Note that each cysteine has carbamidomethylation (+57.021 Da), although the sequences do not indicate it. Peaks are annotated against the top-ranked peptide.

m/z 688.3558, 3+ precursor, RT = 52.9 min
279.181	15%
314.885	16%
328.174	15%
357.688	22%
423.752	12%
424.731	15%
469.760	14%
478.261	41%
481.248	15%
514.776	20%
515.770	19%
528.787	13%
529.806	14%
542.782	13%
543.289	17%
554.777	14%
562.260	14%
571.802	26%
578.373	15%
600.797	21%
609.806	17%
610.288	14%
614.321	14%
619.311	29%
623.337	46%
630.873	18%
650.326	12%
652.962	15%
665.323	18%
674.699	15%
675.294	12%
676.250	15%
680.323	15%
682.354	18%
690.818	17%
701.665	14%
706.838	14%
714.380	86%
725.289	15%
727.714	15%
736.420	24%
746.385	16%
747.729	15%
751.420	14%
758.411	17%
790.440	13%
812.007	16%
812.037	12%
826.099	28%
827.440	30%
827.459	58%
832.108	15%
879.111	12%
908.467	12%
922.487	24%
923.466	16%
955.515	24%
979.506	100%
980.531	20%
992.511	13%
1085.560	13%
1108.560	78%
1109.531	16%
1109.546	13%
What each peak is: 623.337 (y5), 736.420 (y6 +L), 922.487 (y8 +GE), 979.506 (y9 +G), 1108.560 (y10 +E), 554.777 (y10++), 714.380 (b6), 357.688 (b6++), 827.459 (b7 +L), 955.515 (b8 +Q), 478.261 (b8++), 542.782 (b9++ +E), 481.248 (y9-H2O++), 609.806 (y11-H2O++), 610.288 (y11-NH3++), 682.354 (parent-H2O+++), 543.289 (b9++ isotope)
Assignment: TDRIVELQEGGELESFLK
Reliability: probable
PTMs: none
Calculated monoisotopic mass: 2062.0582 Da
Precursor mass error: -6.1 ppm

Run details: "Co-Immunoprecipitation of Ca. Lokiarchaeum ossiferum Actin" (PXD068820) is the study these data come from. The specimen is from Candidatus Lokiarchaeum ossiferum. Conditions of this sample: material: formaldehyde-crosslinked cell lysate; treatment: anti-Lokiactin antibody pull-down; extract: immunoprecipitation, on-bead digest. The enzyme used for digestion was trypsin. Mass spectrometer used: timsTOF HT.